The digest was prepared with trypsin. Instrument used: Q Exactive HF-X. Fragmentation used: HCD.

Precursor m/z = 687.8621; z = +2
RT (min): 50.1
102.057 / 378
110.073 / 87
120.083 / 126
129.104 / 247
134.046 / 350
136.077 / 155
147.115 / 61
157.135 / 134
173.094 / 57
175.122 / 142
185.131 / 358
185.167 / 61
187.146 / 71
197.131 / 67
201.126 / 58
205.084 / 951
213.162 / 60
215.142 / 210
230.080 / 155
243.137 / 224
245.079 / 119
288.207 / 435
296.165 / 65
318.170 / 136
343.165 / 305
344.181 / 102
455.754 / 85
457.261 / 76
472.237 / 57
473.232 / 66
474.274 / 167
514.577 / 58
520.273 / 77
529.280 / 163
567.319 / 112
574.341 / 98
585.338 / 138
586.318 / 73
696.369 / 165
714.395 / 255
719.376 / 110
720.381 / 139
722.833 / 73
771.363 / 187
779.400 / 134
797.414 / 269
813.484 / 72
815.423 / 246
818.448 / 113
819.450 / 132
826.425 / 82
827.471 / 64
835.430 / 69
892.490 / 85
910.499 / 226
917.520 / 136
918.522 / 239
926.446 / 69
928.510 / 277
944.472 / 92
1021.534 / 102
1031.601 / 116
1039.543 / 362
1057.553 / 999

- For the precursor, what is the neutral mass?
  That works out to 1373.710 Da: (m/z − 1.00728) × 2.

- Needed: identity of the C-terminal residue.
  D, aspartate.

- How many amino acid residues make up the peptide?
  A total of 12 residues.

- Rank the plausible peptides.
  EDVKIETIEIAD [0.99]

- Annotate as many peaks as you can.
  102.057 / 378 a1
110.073 / 87 unknown
120.083 / 126 unknown
129.104 / 247 unknown
134.046 / 350 y1
136.077 / 155 unknown
147.115 / 61 unknown
157.135 / 134 internal-IA-CO
173.094 / 57 unknown
175.122 / 142 unknown
185.131 / 358 internal-IA
185.167 / 61 unknown
187.146 / 71 internal-TI-CO
197.131 / 67 internal-TI-H2O
201.126 / 58 unknown
205.084 / 951 y2
213.162 / 60 unknown
215.142 / 210 internal-TI
230.080 / 155 unknown
243.137 / 224 internal-IE
245.079 / 119 b2
288.207 / 435 unknown
296.165 / 65 unknown
318.170 / 136 y3
343.165 / 305 unknown
344.181 / 102 unknown
455.754 / 85 b8-H2O++
457.261 / 76 unknown
472.237 / 57 unknown
473.232 / 66 internal-ETIE
474.274 / 167 unknown
514.577 / 58 unknown
520.273 / 77 b9-H2O++
529.280 / 163 b9++
567.319 / 112 b5-H2O
574.341 / 98 unknown
585.338 / 138 unknown
586.318 / 73 unknown
696.369 / 165 b6-H2O
714.395 / 255 unknown
719.376 / 110 unknown
720.381 / 139 unknown
722.833 / 73 unknown
771.363 / 187 unknown
779.400 / 134 unknown
797.414 / 269 b7-H2O
813.484 / 72 unknown
815.423 / 246 b7
818.448 / 113 unknown
819.450 / 132 unknown
826.425 / 82 unknown
827.471 / 64 unknown
835.430 / 69 unknown
892.490 / 85 unknown
910.499 / 226 b8-H2O
917.520 / 136 unknown
918.522 / 239 unknown
926.446 / 69 unknown
928.510 / 277 b8
944.472 / 92 unknown
1021.534 / 102 unknown
1031.601 / 116 unknown
1039.543 / 362 b9-H2O
1057.553 / 999 b9
Probable co-eluting peptide: NDLIVVGETGLSR, charge 2, m/z 686.88; its peaks: 175.12 y1 | 230.08 b2 | 343.17 b3 | 719.38 y7 | 818.45 y8 | 917.52 y9